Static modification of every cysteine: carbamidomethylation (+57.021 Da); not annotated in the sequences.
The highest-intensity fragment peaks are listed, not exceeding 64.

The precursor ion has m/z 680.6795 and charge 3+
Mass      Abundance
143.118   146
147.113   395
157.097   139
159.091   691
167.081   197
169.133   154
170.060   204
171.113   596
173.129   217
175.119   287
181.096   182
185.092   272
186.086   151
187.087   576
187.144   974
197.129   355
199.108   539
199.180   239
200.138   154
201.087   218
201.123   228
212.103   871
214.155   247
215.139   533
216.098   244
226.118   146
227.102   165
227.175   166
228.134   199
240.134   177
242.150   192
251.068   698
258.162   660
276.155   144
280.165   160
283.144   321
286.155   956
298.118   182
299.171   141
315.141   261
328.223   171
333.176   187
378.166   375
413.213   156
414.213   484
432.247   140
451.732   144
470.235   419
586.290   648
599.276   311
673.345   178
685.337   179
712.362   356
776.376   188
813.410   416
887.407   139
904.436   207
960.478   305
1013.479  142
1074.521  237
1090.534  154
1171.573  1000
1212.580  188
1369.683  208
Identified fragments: 147.113 [y1] | 276.155 [y2] | 413.213 [y3] | 470.235 [y4] | 599.276 [y5] | 712.362 [y6] | 813.410 [y7] | 960.478 [y8] | 1074.521 [y9] | 1171.573 [y10] | 586.290 [y10^2] | 1369.683 [y12] | 685.337 [y12^2] | 286.155 [b2] | 414.213 [b3] | 258.162 [a2] | 299.171 [QLG internal] | 159.091 [immonium W]
Match: VWQLGSPTPNFTLEGHEK (prob. 99%)
Mods: none | Formula: C93H138N24O28 | Monoisotopic mass: 2039.0112 Da | Share of listed intensity explained: 38% | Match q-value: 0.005 | Measured neutral mass: 2039.017 Da | Residues the ladder does not order: V1-W2, L4-S6, P7-T8

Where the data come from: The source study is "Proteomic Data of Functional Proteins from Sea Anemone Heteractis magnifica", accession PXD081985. Proteins of the sea anemone Heteractis magnifica tentacle and column were profiled by integrating transcriptome and shotgun proteomics to catalogue venom and functional protein families. This deposit holds tissue proteome runs; the tissues were compared descriptively. Experimental condition: organism: Heteractis magnifica; material: tentacle tissue. Proteolytic enzyme: trypsin. Setup: Q Exactive, HCD.